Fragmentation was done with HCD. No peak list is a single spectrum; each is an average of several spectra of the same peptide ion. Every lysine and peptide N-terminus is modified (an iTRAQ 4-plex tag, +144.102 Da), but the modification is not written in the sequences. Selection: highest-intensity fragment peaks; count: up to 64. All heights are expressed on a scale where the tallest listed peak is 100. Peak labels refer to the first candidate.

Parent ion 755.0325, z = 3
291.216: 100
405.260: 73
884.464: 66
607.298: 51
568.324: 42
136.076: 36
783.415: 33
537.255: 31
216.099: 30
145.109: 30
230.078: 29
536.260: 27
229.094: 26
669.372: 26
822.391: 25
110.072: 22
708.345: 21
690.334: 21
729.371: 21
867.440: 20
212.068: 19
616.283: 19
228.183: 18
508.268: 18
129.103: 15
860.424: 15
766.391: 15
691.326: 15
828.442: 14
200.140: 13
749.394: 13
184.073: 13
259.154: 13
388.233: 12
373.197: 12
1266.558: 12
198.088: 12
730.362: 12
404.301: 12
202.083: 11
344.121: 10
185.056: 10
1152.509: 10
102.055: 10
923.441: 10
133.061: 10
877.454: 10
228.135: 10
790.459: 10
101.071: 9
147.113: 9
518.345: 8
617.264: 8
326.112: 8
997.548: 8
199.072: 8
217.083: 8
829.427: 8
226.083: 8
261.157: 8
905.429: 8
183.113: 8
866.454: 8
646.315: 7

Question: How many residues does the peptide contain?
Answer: Number of residues: 17.

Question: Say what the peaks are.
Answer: 291.216 y_1, 405.260 y_2, 568.324 y_3, 669.372 y_4, 783.415 y_5, 884.464 y_6, 997.548 y_7, 259.154 b_1, 373.197 b_2, 536.260 b_3, 607.298 b_4, 708.345 b_5, 822.391 b_6, 923.441 b_7, 1152.509 b_9, 1266.558 b_10, 388.233 y_2-NH3, 766.391 y_5-NH3, 866.454 y_6-H2O, 867.440 y_6-NH3, 690.334 b_5-H2O, 691.326 b_5-NH3, 905.429 b_7-H2O, 508.268 a_3, 198.088 int TN-H2O, 200.140 int NI-CO, 202.083 int ND-CO, 216.099 int TN, 228.135 int NI, 230.078 int ND, 344.121 int NDN, 136.076 Y immonium, 145.109 tag ion

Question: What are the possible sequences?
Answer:
1. NNYATNTNDNITNTYNK (confidence 99%)

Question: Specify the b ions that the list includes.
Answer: b1, b2, b3, b4, b5, b6, b7, b9 and b10.

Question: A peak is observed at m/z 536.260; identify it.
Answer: The annotation at m/z 536.260 is b_3, which stands for the first 3 residues (NNY), charge 1+.

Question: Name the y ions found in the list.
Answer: y1, y2, y3, y4, y5, y6 and y7.